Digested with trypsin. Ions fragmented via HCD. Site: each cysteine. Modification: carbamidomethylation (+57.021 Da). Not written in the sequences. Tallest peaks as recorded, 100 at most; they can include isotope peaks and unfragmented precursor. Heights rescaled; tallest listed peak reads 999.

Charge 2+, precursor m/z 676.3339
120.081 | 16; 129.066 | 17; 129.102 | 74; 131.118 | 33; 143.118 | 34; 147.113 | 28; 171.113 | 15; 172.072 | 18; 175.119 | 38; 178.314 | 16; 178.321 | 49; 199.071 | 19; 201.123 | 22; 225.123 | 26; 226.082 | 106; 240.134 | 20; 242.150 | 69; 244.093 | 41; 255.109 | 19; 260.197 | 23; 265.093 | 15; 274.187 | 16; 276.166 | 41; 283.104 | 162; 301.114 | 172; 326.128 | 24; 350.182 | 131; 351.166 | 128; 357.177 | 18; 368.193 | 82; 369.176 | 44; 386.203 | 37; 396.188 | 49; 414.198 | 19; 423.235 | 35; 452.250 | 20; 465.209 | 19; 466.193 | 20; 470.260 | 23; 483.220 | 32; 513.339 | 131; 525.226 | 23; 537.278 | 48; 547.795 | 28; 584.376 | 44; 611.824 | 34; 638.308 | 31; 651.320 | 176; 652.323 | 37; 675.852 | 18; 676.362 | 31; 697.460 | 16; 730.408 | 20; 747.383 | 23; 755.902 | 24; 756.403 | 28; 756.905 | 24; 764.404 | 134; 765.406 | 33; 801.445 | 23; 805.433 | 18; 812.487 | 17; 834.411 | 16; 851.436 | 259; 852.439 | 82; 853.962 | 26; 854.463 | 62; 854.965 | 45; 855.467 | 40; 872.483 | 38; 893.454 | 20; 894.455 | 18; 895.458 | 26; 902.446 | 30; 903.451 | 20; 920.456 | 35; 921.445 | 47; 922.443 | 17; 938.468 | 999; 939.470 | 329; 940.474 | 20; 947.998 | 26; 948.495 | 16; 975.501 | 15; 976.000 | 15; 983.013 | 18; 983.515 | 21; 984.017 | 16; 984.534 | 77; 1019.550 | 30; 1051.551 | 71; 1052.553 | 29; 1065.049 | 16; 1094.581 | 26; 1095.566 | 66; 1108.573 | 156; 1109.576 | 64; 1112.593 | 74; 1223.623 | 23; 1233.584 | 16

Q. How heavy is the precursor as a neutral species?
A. Neutral mass: 1350.653 Da; formula: (m/z − 1.00728) × 2.

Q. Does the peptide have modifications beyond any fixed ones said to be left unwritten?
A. Negative.

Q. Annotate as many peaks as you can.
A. y1+ +R at 175.119 | y2+ +T at 276.166 | y3+ +F at 423.235 | y4+ +N at 537.278 | y5+ +N at 651.320 | y6+ +L at 764.404 | y7+ +S at 851.436 | y8+ +S at 938.468 | y9+ +I at 1051.551 | y10+ +G at 1108.573 | b2+ +EN at 244.093 | b3+ +G at 301.114 | b4+ +I at 414.198 | y6-NH3+ at 747.383 | y7-NH3+ at 834.411 | y8-H2O+ at 920.456 | y8-NH3+ at 921.445 | b2-H2O+ at 226.082 | b3-H2O+ at 283.104 | b4-H2O+ at 396.188 | b5-H2O+ at 483.220 | a4+ at 386.203 | internal GI-CO at 143.118 | internal GI at 171.113 | internal NG at 172.072 | internal IS at 201.123 | immonium F at 120.081 | y5+ isotope at 652.323 | y6+ isotope at 765.406 | y7+ isotope at 852.439 | y8-NH3+ isotope at 922.443 | y8+ isotope at 939.470 | y8+ 2nd isotope at 940.474 | y9+ isotope at 1052.553 | y10+ isotope at 1109.576

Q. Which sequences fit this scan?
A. ENGISSLNNFTR [0.99]